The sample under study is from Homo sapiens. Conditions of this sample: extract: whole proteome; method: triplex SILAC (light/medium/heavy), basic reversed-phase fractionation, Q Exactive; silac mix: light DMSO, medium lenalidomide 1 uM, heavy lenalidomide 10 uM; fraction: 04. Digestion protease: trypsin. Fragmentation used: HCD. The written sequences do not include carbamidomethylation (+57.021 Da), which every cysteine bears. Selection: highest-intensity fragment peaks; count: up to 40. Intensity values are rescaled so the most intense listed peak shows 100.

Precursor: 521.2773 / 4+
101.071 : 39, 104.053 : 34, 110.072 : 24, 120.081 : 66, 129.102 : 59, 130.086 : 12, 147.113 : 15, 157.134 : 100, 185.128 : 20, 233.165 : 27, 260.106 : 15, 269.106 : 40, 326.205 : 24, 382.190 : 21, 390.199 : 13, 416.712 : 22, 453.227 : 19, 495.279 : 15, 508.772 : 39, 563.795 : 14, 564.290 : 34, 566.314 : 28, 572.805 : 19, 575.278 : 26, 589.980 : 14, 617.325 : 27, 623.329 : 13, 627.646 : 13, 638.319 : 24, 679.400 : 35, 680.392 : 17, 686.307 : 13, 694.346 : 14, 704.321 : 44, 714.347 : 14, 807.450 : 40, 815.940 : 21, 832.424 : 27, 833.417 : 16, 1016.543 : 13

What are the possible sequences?
AIMHLLQMQALKEGQGGEK
Chance of being right: 99%

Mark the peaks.
y1+ at 147.113, y4+ at 390.199, y6+ at 575.278, y7+ at 704.321, y8+ at 832.424, y8++ at 416.712, y10+ at 1016.543, y10++ at 508.772, y11++ at 572.805, y12++ at 638.319, b2+ at 185.128, b4+ at 453.227, b5+ at 566.314, b6+ at 679.400, b7+ at 807.450, y1-H2O+ at 129.102, y1-NH3+ at 130.086, y7-H2O+ at 686.307, y11-H2O++ at 563.795, y11-NH3++ at 564.290, b11-NH3++ at 617.325, a2+ at 157.134, internal QM at 260.106, internal MH at 269.106, internal IMH at 382.190, internal IMHL at 495.279, Q immonium at 101.071, M immonium at 104.053, H immonium at 110.072

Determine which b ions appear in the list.
b2, b4, b5, b6 and b7.

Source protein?
Focadhesin (FOCAD, Q5VW36), residues 104 to 122.